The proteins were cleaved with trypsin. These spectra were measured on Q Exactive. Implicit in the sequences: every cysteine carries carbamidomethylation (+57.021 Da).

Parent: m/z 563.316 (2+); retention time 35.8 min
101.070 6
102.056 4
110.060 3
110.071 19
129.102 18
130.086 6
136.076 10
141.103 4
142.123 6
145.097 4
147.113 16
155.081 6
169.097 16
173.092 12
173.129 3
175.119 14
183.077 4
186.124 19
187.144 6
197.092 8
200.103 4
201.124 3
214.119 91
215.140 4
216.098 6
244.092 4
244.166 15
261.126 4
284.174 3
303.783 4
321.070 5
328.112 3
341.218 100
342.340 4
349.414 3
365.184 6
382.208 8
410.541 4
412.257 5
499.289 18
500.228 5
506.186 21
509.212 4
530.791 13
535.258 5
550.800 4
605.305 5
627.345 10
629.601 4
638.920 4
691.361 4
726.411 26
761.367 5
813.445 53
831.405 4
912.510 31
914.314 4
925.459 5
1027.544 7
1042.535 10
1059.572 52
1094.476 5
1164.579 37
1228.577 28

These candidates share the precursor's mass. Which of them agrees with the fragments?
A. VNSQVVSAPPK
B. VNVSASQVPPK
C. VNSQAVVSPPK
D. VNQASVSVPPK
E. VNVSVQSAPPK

Select E (VNVSVQSAPPK). b and y ions with a match: 8 for A, 7 for B, 5 for C, 5 for D and 10 for E.

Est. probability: 99%
Matched peaks:
341.218 y(3)
214.119 b(2)
813.445 y(8)
912.510 y(9)
726.411 y(7)
186.124 a(2)
499.289 b(5)
129.102 y(1)-H2O
147.113 y(1)
169.097 AP internal
244.166 y(2)
627.345 b(6)
382.208 b(4)-H2O
197.092 b(2)-NH3
101.070 immonium Q
216.098 QS internal
130.086 y(1)-NH3
412.257 y(4)
141.103 AP-CO internal